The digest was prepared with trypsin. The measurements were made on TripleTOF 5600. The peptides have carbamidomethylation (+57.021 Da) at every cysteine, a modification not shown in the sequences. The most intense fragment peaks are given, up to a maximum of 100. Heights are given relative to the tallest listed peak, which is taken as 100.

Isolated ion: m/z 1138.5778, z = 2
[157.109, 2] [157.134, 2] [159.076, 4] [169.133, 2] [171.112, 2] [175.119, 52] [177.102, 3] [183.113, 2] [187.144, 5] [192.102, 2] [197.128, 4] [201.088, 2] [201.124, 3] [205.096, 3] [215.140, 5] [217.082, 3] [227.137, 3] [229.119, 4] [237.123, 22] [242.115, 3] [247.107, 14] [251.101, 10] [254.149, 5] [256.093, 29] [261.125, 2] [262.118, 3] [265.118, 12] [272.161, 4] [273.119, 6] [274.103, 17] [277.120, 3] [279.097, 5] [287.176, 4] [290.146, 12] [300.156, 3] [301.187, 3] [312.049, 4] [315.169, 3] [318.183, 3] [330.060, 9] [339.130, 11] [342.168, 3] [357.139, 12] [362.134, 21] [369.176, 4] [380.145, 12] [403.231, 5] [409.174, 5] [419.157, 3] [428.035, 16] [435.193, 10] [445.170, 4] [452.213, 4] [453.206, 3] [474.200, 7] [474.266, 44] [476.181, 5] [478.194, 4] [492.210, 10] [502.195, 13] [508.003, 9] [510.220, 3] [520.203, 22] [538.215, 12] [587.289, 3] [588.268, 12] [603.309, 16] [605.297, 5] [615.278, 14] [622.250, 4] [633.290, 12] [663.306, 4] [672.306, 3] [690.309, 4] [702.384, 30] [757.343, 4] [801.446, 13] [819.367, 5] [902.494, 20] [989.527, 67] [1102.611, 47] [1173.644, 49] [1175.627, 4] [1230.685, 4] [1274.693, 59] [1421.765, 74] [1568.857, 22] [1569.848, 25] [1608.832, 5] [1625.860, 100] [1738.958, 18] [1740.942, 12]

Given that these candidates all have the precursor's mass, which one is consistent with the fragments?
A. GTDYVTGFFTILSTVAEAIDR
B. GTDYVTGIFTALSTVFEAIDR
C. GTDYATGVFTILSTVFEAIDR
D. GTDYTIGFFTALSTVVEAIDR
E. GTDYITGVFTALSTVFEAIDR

Option: D; peptide: GTDYTIGFFTALSTVVEAIDR. Ion matches (b and y): 8 for A, 8 for B, 7 for C, 18 for D and 9 for E.

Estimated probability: 99%
Annotation: y1 175.119, y2 290.146, y3 403.231, y4 474.266, y5 603.309, y6 702.384, y7 801.446, y8 902.494, y9 989.527, y10 1102.611, y11 1173.644, y12 1274.693, y13 1421.765, y15 1625.860, y16 1738.958, b2 159.076, b3 274.103, b5 538.215, y1-H2O 157.109, y2-NH3 273.119, y15-NH3 1608.832, b3-H2O 256.093, b4-H2O 419.157, b5-H2O 520.203, b6-H2O 633.290, b7-H2O 690.309, a5 510.220, internal IG 171.112, internal GF-CO 177.102, internal LS-H2O 183.113, internal TI-CO 187.144, internal TI-H2O 197.128, internal EA 201.088, internal LS 201.124, internal GF 205.096, internal TI 215.140, internal TD 217.082, internal VE 229.119, internal YT-CO 237.123, internal YT-H2O 247.107, internal DY-CO 251.101, internal TIG-H2O 254.149, internal YT 265.118, internal TIG 272.161, internal DY 279.097, internal VEA 300.156, internal IGF 318.183, internal TDY-H2O 362.134, internal TDY 380.145